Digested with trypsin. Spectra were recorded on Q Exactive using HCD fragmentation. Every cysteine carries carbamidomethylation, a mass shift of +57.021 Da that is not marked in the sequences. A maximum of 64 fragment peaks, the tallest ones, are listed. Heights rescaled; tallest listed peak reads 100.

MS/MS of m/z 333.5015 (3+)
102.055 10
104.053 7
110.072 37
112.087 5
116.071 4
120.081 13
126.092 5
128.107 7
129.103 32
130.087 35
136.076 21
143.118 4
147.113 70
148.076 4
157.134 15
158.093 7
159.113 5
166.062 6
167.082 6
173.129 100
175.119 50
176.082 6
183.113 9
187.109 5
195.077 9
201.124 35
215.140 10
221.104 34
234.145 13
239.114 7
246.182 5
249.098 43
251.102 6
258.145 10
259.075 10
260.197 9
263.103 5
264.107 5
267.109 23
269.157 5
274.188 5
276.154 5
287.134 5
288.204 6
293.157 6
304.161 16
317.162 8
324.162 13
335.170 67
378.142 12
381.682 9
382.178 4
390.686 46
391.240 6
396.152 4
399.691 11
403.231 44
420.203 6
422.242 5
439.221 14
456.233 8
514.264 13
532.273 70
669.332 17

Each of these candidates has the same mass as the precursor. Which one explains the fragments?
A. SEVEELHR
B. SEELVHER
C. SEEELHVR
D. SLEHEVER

The answer is SLEHEVER, option D. b and y ions matched to peaks: 2 for A, 3 for B, 3 for C and 9 for D.

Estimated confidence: 0.99
Peaks accounted for:
mz,ion
102.055,immonium E
110.072,immonium H
112.087,immonium R-NH3
158.093,y1-NH3
173.129,a2
175.119,y1
183.113,b2-H2O
201.124,b2
239.114,int EH-CO
249.098,int EH-H2O
267.109,int EH
287.134,y2-NH3
304.161,y2
335.170,y5^2
378.142,int EHE-H2O
390.686,y6-H2O^2
396.152,int EHE
399.691,y6^2
403.231,y3
456.233,y7^2
514.264,y4-H2O
532.273,y4
669.332,y5